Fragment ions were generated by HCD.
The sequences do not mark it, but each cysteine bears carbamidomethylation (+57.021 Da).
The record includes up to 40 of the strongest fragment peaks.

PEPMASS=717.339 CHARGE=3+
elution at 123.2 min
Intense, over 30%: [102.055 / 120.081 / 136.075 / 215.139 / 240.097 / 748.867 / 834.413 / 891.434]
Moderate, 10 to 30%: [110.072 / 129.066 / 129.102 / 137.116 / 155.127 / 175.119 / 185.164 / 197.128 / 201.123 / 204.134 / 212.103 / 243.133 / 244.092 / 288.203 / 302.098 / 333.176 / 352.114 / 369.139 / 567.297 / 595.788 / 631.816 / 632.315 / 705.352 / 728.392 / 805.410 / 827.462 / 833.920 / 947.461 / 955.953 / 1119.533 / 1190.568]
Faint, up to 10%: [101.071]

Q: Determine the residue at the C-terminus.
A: R = arginine.

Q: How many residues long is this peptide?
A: Peptide length = 17 residues.

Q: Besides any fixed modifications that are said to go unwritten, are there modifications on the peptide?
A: Yes - cyclisation to pyroglutamate on the N-terminus.

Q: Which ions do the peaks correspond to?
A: 748.867 y11++ | 240.097 b2+ | 215.139 EL-CO internal | 891.434 y14++ | 120.081 Imm-F | 102.055 Imm-E | 136.075 Imm-Y | 288.203 y2+ | 805.410 y12++ | 833.920 y13++ | 705.352 y10++ | 243.133 EL internal | 212.103 a2+ | 955.953 y15++ | 632.315 y9++ M+1 | 369.139 b3+ | 567.297 y8++ | 631.816 y9++ | 175.119 y1+ | 201.123 IS internal | 302.098 EDG internal | 352.114 b3-NH3+ | 110.072 Imm-H | 101.071 Imm-Q

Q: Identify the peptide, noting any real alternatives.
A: [Gln->pyro-Glu]-QQEDGISFEYHRYPELR
Probability correct: 0.99

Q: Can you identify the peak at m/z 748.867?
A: You are looking at y11++ at m/z 748.867, which corresponds to the last 11 residues (SFEYHRYPELR), charge 2+.

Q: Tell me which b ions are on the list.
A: b2 and b3.